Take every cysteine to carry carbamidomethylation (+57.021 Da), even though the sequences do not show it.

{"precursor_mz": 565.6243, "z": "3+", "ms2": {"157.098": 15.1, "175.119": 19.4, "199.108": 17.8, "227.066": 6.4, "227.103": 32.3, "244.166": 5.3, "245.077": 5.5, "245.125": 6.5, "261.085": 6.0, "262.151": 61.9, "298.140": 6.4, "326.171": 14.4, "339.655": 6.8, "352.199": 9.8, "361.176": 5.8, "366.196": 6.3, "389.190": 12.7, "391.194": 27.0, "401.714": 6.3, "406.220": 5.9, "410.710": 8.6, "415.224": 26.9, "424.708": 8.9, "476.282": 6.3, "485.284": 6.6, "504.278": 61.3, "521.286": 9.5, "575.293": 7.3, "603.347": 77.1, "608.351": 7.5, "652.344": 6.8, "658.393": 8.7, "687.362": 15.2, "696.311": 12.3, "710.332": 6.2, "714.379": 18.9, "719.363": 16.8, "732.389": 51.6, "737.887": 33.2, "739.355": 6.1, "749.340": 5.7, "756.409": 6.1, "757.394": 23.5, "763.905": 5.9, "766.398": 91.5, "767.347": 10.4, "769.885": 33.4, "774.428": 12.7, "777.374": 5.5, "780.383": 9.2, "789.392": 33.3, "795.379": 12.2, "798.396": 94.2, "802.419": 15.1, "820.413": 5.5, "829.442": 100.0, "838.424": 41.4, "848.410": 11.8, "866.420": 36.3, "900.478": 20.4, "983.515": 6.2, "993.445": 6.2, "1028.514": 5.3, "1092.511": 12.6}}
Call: VGTARYM(+15.99)APEVLESR 99%
Modifications: oxidation on M7 | Chemical formula: C72H119N21O24S | Calculated monoisotopic mass: 1693.8458 Da | Error: +3.1 ppm | Bonds covered: 12 of 14 | Taxon: Mus musculus
Fragment ions:
ion	m/z
y7	829.442
y14^2+	798.396
y14-CH4SO^2+	766.398
y5	603.347
y2	262.151
y4	504.278
y6	732.389
a8	838.424
b8	866.420
y13^2+	769.885
y14-H2O^2+	789.392
y13-CH4SO^2+	737.887
PE internal	227.103
y3	391.194
y7^2+	415.224
y8	900.478
y1	175.119
y6-H2O	714.379
PE-CO internal	199.108
y12^2+	719.363
y12-CH4SO^2+	687.362
b2	157.098
b8-CH4SO	802.419
PEV internal	326.171
b7-H2O^2+	389.190
b10	1092.511
b7	795.379
b8-H2O	848.410
b8-H2O^2+	424.708
b5	485.284
y2-NH3	245.125
APE internal	298.140
y9-CH4SO	983.515
y7-H2O^2+	406.220
b7-H2O	777.374
b10-CH4SO	1028.514

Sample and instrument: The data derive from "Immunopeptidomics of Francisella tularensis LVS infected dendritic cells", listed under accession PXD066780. Prep note: protease digestion skipped. Data acquired on Q Exactive.